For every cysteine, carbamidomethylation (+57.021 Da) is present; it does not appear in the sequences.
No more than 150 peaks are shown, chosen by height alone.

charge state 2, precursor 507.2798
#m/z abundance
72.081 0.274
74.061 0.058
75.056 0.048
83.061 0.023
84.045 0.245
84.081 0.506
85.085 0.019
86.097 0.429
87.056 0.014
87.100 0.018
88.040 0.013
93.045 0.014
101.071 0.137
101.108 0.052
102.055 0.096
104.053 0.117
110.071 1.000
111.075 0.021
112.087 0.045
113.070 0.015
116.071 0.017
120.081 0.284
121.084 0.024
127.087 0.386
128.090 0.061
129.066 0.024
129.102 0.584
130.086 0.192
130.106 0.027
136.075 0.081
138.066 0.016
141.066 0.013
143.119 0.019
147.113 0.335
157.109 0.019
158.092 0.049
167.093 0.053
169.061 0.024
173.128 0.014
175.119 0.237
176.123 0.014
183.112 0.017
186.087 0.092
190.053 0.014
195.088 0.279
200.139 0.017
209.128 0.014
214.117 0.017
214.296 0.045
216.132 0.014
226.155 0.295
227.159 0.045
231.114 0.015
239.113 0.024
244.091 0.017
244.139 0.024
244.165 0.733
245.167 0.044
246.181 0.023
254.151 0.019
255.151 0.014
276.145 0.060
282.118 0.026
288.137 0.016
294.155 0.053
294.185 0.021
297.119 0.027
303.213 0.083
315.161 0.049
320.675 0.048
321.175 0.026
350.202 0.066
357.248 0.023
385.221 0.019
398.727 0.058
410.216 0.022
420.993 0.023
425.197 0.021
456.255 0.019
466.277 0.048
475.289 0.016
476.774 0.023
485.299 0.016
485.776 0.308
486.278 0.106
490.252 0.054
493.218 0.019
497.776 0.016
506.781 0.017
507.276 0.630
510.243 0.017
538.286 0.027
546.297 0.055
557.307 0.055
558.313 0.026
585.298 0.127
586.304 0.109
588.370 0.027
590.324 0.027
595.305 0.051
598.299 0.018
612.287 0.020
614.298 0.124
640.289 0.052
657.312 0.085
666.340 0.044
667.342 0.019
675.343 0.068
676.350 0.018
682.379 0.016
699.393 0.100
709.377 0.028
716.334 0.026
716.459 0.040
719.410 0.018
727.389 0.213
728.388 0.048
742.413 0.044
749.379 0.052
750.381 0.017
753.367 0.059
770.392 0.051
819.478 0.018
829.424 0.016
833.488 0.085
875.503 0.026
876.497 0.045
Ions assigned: 110.071 [imm H], 244.165 [y2], 507.276 [prec++], 129.102 [y1-H2O], 84.081 [imm K-NH3], 86.097 [imm L/I], 147.113 [y1], 226.155 [y2-H2O], 120.081 [imm F], 195.088 [b2], 130.086 [y1-NH3], 657.312 [b6], 753.367 [b7-NH3], 167.093 [a2], 101.108 [imm K], 640.289 [b6-NH3], 770.392 [b7], 876.497 [y8], 227.159 [y2-H2O isotope], 245.167 [y2 isotope], 130.106 [y1-H2O isotope], 282.118 [b3], 121.084 [imm F isotope], 357.248 [y3], 111.075 [imm H isotope], 85.085 [imm K-NH3 isotope], 493.218 [b5-NH3], 87.100 [imm L/I isotope], 819.478 [y7], 510.243 [b5]
Likeliest peptide: HGSK[+43.0058]GFLPK
Assignment confidence: 90%
Molecular formula: C46H72N14O12 | Calculated mass: 1012.5454 Da | Mass error: -0.4 ppm | Intensity explained: 53% | Bond coverage: 7 of 8 | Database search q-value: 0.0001 | Organism: Dreissena polymorpha | Order not shown by the fragments: K4-G5

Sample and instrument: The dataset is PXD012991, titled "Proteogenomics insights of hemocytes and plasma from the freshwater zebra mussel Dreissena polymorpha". Sample: Dreissena polymorpha. Protease for the digest: trypsin. Measured on Q Exactive.